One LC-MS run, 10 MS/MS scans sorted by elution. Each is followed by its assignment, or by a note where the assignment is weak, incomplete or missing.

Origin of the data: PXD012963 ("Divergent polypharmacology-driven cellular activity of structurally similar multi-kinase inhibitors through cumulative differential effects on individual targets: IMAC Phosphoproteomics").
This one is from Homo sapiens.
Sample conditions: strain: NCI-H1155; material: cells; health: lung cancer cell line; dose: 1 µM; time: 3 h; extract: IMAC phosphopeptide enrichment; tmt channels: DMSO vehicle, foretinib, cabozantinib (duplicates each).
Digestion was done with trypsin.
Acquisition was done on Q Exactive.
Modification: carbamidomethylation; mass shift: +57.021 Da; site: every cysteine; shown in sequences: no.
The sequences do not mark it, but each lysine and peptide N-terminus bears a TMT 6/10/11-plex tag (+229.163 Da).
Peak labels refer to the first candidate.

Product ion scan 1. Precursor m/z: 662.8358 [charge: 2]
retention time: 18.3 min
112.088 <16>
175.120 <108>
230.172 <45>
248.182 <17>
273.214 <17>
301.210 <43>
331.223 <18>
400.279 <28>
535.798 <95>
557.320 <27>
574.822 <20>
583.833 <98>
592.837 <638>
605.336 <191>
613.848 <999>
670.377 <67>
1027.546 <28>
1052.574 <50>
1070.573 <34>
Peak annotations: 175.120 y1, 331.223 y2, 557.320 y4, 301.210 b1, 400.279 b2, 670.377 b6-H3PO4, 1052.574 b9-H3PO4, 273.214 a1, 613.848 precursor-H3PO4^2, 112.088 imm(R-NH3), 230.172 intact tag
Candidate: AVSGGS[+79.9663]PERR
Est. probability: 80%
Not ruled out: AVS[+79.9663]GGSPERR, probability 15%
Source protein: Coiled-coil domain-containing protein 120 (CCDC120, Q96HB5)

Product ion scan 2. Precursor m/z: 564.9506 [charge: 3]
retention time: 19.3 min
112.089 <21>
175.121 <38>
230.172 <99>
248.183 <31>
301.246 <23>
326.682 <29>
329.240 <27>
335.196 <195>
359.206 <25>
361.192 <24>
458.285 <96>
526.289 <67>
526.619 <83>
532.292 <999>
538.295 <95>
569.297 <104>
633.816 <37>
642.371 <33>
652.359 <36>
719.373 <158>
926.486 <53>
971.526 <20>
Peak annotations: 175.121 y1, 359.206 y3, 335.196 y6^2, 329.240 b1, 458.285 b2, 642.371 b4, 652.359 y6-NH3, 326.682 y6-NH3^2, 569.297 y11-H3PO4^2, 633.816 y12-H3PO4^2, 926.486 b7-H3PO4, 301.246 a1, 532.292 precursor-H3PO4^3, 112.089 imm(R-NH3), 230.172 intact tag
Candidate: VEPSSQS[+79.9663]PGRSPR
Est. probability: 85%
Not ruled out: VEPSS[+79.9663]QSPGRSPR, probability 15%
Calculated mass: 1691.8195 Da | Source protein: ELKS/Rab6-interacting/CAST family member 1 (ERC1, Q8IUD2)

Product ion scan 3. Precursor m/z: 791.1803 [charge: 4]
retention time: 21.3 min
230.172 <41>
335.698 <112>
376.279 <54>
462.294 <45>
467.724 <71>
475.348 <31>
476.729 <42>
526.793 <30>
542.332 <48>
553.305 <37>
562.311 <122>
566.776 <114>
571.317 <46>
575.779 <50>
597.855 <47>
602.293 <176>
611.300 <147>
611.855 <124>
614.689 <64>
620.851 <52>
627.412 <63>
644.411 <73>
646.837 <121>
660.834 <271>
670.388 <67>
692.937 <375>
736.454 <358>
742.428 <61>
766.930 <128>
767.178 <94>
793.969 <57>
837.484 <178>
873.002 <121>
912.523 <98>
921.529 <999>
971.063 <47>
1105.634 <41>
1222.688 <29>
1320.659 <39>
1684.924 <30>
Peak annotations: 376.279 y1, 475.348 y2, 644.411 y7^2, 692.937 y8^2, 462.294 y8^3, 736.454 y9^2, 793.969 y10^2, 837.484 y11^2, 873.002 y12^2, 921.529 y13^2, 614.689 y13^3, 971.063 y14^2, 1105.634 y17^2, 476.729 b6^2, 575.779 b8^2, 611.300 b9^2, 1320.659 b10, 660.834 b10^2, 912.523 y13-H2O^2, 542.332 b3-H3PO4, 670.388 b4-H3PO4, 335.698 b4-H3PO4^2, 467.724 b6-H2O^2, 526.793 b8-H3PO4^2, 566.776 b8-H2O^2, 562.311 b9-H3PO4^2, 602.293 b9-H2O^2, 1222.688 b10-H3PO4, 553.305 int(PSPTAV), 230.172 intact tag
Candidate: RSS[+79.9663]QPSPTAVPASDSPPTKQEVK
Est. probability: 50%
Not ruled out: RS[+79.9663]SQPSPTAVPASDSPPTKQEVK, probability 45%; RSSQPS[+79.9663]PTAVPASDSPPTKQEVK, probability 5%
Source protein: MAP7 domain-containing protein 1 (MAP7D1, Q3KQU3)

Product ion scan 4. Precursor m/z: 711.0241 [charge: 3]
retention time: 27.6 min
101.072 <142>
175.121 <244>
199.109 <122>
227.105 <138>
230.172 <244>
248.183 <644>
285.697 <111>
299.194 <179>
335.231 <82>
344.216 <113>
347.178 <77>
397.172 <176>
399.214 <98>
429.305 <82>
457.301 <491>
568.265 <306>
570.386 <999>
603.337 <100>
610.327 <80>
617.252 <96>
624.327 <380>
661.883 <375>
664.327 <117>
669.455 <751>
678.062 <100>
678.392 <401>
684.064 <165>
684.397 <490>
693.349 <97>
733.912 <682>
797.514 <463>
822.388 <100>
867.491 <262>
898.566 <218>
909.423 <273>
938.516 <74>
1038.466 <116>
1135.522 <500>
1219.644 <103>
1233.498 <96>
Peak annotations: 175.121 y1, 399.214 y3, 624.327 y5, 1233.498 y10, 617.252 y10^2, 344.216 b1, 457.301 b2, 570.386 b3, 669.455 b4, 797.514 b5, 898.566 b6, 693.349 y6-H3PO4, 347.178 y6-H3PO4^2, 822.388 y7-H3PO4, 909.423 y8-H3PO4, 1038.466 y9-H3PO4, 1135.522 y10-H3PO4, 568.265 y10-H3PO4^2, 429.305 a2, 199.109 int(TP), 227.105 int(PE), 101.072 imm(Q), 230.172 intact tag
Candidate: NILVQTPESES[+79.9663]PQSHR
Est. probability: 99%
Calculated mass: 2130.0310 Da | Source protein: E3 ubiquitin-protein ligase TRIM9 (TRIM9, Q9C026)

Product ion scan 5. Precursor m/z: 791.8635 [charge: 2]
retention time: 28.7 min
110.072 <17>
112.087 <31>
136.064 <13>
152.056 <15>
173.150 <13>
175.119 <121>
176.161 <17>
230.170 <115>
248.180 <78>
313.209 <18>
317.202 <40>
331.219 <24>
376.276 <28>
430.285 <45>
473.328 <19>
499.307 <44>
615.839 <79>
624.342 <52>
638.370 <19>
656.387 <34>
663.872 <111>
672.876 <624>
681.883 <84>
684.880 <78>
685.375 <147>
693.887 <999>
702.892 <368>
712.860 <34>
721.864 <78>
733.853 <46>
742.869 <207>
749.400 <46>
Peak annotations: 175.119 y1, 331.219 y2, 656.387 y5, 317.202 b1, 430.285 b2, 313.209 y2-H2O, 638.370 y5-H2O, 499.307 b3-H3PO4, 742.869 precursor-H3PO4^2, 112.087 imm(R-NH3), 230.170 intact tag
Candidate: SLS[+79.9663]YS[+79.9663]PVERR
Est. probability: 75%
Not ruled out: SLSY[+79.9663]S[+79.9663]PVERR, probability 10%; SLS[+79.9663]Y[+79.9663]SPVERR, probability 5%
Source protein: Serine/arginine repetitive matrix protein 2 (SRRM2, Q9UQ35)

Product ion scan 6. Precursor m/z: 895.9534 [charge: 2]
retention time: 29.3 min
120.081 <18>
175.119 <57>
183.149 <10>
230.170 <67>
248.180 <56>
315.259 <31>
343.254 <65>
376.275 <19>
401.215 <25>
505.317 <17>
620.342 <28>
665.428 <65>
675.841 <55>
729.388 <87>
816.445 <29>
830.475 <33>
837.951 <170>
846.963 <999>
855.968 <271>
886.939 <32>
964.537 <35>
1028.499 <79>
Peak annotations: 175.119 y1, 401.215 y3, 729.388 y6, 1028.499 y9, 343.254 b1, 675.841 y12-H3PO4^2, 665.428 b4-H3PO4, 964.537 b7-H3PO4, 315.259 a1, 846.963 precursor-H3PO4^2, 886.939 precursor-H2O^2, 230.170 intact tag
Candidate: IPRS[+79.9663]PSDLTNPER
Est. probability: 90%
Calculated mass: 1789.8927 Da | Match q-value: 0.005 | Source protein: 3',5'-cyclic-AMP phosphodiesterase 4C (PDE4C, Q08493)

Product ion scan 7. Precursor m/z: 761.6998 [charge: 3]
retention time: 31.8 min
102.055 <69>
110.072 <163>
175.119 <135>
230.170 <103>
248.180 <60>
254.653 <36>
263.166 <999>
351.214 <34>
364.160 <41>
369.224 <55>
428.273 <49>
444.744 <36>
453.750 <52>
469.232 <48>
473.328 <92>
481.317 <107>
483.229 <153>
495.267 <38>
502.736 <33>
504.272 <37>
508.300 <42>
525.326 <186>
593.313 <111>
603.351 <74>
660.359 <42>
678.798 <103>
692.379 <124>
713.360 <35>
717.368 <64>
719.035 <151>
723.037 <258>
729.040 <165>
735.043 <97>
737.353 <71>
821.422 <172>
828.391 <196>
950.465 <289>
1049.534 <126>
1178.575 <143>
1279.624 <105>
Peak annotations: 175.119 y1, 428.273 y3, 525.326 y4, 263.166 y4^2, 502.736 y8^2, 593.313 b3, 692.379 b4, 821.422 b5, 950.465 b6, 1049.534 b7, 1178.575 b8, 1279.624 b9, 508.300 y4-NH3, 254.653 y4-NH3^2, 453.750 y8-H3PO4^2, 504.272 y9-H3PO4^2, 729.040 precursor-H3PO4^3, 351.214 int(PPR), 102.055 imm(E), 230.170 intact tag
Candidate: SFEVEEVETPNST[+79.9663]PPRR
Est. probability: 90%
Not ruled out: SFEVEEVETPNS[+79.9663]TPPRR, probability 10%
Calculated mass: 2282.0783 Da | Source protein: Septin-9 (SEPTIN9, Q9UHD8)

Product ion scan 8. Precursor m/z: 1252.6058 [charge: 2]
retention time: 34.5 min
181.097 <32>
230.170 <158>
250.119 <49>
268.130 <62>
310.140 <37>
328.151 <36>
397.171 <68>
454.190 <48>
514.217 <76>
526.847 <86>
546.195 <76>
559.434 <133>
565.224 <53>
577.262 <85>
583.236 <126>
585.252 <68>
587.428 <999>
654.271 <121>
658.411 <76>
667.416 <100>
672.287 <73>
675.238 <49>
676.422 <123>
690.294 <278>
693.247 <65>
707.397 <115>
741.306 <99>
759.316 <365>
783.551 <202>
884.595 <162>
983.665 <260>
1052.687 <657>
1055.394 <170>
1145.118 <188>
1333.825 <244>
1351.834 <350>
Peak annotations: 690.294 y7, 1055.394 y10, 587.428 b1, 783.551 b3, 884.595 b4, 983.665 b5, 672.287 y7-H2O, 759.316 y8-H3PO4, 1052.687 b6-H3PO4, 1351.834 b9-H3PO4, 676.422 b9-H3PO4^2, 559.434 a1, 310.140 int(PTE-H2O), 328.151 int(PTE), 514.217 int(PTEGE), 585.252 int(PTEGEA), 693.247 int(PTS[+79.9663]PTE), 230.170 intact tag
Candidate: KPVTVS[+79.9663]PTTPTS[+79.9663]PTEGEAS
Est. probability: 85%
Calculated mass: 2503.1902 Da | Source protein: Cytoplasmic dynein 1 light intermediate chain 1 (DYNC1LI1, Q9Y6G9)

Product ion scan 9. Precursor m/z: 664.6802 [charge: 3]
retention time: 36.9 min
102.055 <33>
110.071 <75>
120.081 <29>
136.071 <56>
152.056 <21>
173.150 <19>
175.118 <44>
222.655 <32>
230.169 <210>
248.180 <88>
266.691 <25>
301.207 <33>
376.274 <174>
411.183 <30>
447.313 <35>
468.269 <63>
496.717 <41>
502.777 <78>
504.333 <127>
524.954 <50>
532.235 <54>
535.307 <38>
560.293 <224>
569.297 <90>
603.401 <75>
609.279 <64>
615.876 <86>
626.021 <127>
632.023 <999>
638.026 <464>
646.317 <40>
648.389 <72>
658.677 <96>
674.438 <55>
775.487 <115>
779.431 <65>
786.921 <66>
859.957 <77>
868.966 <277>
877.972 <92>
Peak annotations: 376.274 y1, 504.333 y2, 603.401 y3, 674.438 y4, 775.487 y5, 301.207 b1, 535.307 b3, 648.389 b4, 779.431 b5, 468.269 b6^2, 609.279 b8^2, 502.777 b7-H3PO4^2, 560.293 b8-H3PO4^2, 632.023 precursor-H3PO4^3, 658.677 precursor-H2O^3, 120.081 imm(F), 230.169 intact tag
Candidate: ASFLMRS[+79.9663]DTAVQK
Est. probability: 99%
Calculated mass: 1991.0317 Da | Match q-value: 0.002 | Source protein: GRB2-associated-binding protein 2 (GAB2, Q9UQC2)

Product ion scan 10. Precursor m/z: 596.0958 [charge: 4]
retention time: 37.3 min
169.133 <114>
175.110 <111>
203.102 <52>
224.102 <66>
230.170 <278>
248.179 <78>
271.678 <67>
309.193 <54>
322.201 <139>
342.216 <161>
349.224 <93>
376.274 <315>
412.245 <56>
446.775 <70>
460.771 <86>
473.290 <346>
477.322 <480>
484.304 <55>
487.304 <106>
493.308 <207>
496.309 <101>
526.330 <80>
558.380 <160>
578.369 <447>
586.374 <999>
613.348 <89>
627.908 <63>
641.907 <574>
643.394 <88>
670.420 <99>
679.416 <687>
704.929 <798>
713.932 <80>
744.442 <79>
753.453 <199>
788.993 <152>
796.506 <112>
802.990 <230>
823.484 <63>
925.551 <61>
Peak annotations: 376.274 y1, 477.322 y2, 578.369 y3, 679.416 y4, 473.290 b3, 586.374 b4, 796.506 b6, 925.551 b7, 641.907 b8^2, 670.420 b9^2, 744.442 y10-H3PO4^2, 704.929 b10-H3PO4^2, 753.453 b11-H3PO4^2, 802.990 b12-H3PO4^2, 558.380 a4, 203.102 int(TT), 487.304 int(EK), 230.170 intact tag
Candidate: VGSLPLEKGS[+79.9663]PVTTTK
Est. probability: 99%
Calculated mass: 2380.3587 Da | Source protein: G protein-regulated inducer of neurite outgrowth 1 (GPRIN1, Q7Z2K8)